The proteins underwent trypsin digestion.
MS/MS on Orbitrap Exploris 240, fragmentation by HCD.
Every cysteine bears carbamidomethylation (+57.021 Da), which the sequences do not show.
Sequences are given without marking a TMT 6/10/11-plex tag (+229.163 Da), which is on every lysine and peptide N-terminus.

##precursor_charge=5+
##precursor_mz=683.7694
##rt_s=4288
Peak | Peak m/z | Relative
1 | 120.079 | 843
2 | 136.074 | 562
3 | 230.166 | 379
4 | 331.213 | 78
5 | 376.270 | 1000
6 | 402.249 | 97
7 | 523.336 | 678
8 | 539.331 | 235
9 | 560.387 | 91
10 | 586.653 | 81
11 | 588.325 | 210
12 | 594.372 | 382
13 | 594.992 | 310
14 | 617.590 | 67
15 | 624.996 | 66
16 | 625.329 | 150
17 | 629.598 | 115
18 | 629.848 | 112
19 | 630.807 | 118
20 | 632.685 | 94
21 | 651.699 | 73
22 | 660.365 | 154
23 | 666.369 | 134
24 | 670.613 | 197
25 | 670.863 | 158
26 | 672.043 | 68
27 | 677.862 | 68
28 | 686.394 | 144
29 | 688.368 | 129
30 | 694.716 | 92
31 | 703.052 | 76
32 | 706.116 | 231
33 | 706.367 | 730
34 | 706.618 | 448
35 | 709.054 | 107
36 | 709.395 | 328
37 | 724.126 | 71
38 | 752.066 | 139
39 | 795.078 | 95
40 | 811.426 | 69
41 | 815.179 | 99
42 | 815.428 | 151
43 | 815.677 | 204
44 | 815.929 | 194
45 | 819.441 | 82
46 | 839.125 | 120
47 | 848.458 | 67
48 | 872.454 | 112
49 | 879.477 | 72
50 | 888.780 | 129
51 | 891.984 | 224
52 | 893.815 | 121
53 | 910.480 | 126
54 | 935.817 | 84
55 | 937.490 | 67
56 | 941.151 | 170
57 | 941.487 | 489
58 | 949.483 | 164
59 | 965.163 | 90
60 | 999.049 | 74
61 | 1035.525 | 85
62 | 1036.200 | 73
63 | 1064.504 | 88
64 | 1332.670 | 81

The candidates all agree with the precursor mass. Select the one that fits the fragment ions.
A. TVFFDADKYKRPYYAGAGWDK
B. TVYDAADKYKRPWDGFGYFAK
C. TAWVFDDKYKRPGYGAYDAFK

C, sequence TAWVFDDKYKRPGYGAYDAFK. Matched fragment ions of the b and y series: 3 for A, 5 for B and 12 for C.

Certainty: firm
Assignments: 120.079 [immonium F], 136.074 [immonium Y], 230.166 [cleaved tag], 331.213 [b1], 376.270 [y1], 402.249 [b2], 523.336 [y2], 588.325 [b3], 594.372 [y3], 709.395 [y4], 848.458 [b16+++], 872.454 [y5], 941.151 [b18+++], 941.487 [b18+++ M+1], 949.483 [b6], 1064.504 [b7]